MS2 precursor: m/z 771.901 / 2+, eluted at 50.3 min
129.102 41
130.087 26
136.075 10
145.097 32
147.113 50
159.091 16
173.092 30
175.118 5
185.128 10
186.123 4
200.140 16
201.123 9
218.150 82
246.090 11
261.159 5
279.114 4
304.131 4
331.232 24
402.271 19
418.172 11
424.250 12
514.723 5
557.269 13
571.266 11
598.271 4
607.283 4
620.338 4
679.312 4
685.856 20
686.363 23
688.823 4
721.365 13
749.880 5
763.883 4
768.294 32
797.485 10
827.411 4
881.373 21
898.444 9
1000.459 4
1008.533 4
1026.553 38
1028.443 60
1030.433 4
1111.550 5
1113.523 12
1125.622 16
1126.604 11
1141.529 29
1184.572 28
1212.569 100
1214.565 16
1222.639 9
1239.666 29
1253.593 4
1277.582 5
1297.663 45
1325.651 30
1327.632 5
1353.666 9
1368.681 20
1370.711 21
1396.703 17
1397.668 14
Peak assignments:
y1 +K	147.113
y2 +A	218.150
y3 +I	331.232
y4 +A	402.271
y9	1026.553
y10 +V	1125.622
y11 +N	1239.666
y11++	620.338
y12 +M	1370.711
y12++	685.856
y13++ +A	721.365
b2 +TA	173.092
b3 +M	304.131
b4 +N	418.172
b7 +VND[+21.9819]	768.294
b8 +L	881.373
b9 +F	1028.443
b10 +L	1141.529
b11 +A	1212.569
b12 +I	1325.651
b13 +A	1396.703
y1-H2O	129.102
y1-NH3	130.087
y2-H2O	200.140
y2-NH3	201.123
y9-H2O	1008.533
y11-NH3	1222.639
y12-NH3	1353.666
a2	145.097
a11	1184.572
a12	1297.663
int. LA	185.128
int. MN	246.090
int. LF	261.159
y12++ iso1	686.363
ID: TAMNVNDLFLAIAK and a sodium ion in place of a proton (+21.982 Da), position not fixed by the fragments - highly likely, 90%
From protein: Ras-related protein Rab-5B (RAB5B, P61020) | Taxon: Homo sapiens | Neutral mass: 1541.787 Da

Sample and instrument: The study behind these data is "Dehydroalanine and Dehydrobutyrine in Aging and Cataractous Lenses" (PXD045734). The sample is from Homo sapiens. Sample conditions: material: lens fiber cells; extract: urea-insoluble fraction. Enzymatic digestion was performed using trypsin. Acquisition: HCD on Q Exactive.